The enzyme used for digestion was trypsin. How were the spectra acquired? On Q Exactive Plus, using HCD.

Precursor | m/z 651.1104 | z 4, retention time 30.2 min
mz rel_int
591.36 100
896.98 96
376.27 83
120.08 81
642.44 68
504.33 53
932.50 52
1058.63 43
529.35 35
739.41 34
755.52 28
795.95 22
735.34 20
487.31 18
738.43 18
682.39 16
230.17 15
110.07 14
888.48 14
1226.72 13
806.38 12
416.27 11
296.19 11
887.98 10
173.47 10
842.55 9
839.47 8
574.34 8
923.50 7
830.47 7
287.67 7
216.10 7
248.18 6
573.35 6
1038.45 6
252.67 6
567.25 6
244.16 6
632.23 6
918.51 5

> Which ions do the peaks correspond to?
- y3, 591.36
- b15^2+, 896.98
- y1, 376.27
- imm F, 120.08
- b4, 642.44
- y2, 504.33
- b16^2+, 932.50
- b8, 1058.63
- b3, 529.35
- b12^2+, 739.41
- b5, 755.52
- b13^2+, 795.95
- y2-17, 487.31
- y4, 738.43
- b11^2+, 682.39
- cleaved tag, 230.17
- imm H, 110.07
- b15-17^2+, 888.48
- b10, 1226.72
- b2, 416.27
- y3^2+, 296.19
- b15-18^2+, 887.98
- b6, 842.55
- b14^2+, 839.47
- y3-17, 574.34
- b16-18^2+, 923.50
- b14-18^2+, 830.47
- y3-17^2+, 287.67
- int(SQ), 216.10
- y3-18, 573.35
- y2^2+, 252.67
- y2-17^2+, 244.16

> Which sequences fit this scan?
* (+229.16)-SVLLLSTDPAHNLSDAFSQK(+229.16): 0.99